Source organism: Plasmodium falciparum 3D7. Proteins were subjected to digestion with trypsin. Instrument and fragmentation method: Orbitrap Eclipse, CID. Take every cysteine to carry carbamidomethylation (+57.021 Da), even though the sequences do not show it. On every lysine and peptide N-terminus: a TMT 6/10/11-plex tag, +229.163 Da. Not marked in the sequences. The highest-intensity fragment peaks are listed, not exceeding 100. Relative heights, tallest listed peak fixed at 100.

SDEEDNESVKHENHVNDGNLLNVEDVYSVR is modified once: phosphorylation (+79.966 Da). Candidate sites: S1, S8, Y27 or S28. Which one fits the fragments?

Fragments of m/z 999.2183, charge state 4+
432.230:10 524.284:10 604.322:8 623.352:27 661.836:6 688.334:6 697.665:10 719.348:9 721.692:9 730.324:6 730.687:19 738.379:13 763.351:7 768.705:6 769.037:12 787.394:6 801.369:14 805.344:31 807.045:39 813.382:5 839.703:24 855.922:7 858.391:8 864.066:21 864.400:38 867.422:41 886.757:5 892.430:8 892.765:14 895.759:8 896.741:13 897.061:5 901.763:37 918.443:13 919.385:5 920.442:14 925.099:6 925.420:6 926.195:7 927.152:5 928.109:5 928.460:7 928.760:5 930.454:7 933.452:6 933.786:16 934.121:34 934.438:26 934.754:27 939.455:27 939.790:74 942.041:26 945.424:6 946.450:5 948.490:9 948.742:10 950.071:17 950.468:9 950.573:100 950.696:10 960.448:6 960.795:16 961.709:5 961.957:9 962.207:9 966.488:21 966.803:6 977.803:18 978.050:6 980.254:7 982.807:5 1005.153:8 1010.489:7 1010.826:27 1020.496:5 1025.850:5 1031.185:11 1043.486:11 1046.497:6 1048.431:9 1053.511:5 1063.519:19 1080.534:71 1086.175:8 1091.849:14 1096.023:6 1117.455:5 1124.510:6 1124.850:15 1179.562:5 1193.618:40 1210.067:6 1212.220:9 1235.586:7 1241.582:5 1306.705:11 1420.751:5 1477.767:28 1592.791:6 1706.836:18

Answer: S8 (SDEEDNES[Phospho]VKHENHVNDGNLLNVEDVYSVR). Placement on S8 fits b2 at 432.230, b5 at 805.344 and b7 at 1048.431; placement on S1 does not. For y7 at 867.422, y9 at 1080.534 and y10 at 1193.618, S8 gives a match and placement on Y27 gives none. Take y7 at 867.422, y9 at 1080.534 and y10 at 1193.618: this evidence fits S8 and not S28.

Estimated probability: 0.99
Fragment annotation: 432.230: b2, 524.284: y4, 623.352: y5, 730.324: b14+++, 738.379: y6, 763.351: b15+++, 787.394: b10-H3PO4++, 801.369: b16+++, 805.344: b5, 839.703: b17+++, 855.922: b11-H3PO4++, 867.422: y7, 919.385: b6, 920.442: b12-H3PO4++, 927.152: y22+++, 966.488: y8, 1020.496: y18-NH3++, 1048.431: b7, 1080.534: y9, 1086.175: b24+++, 1117.455: b8-H3PO4, 1124.510: b25+++, 1124.850: b25+++ iso1, 1193.618: y10, 1210.067: b17-H3PO4++, 1306.705: y11, 1420.751: y12, 1477.767: y13, 1592.791: y14, 1706.836: y15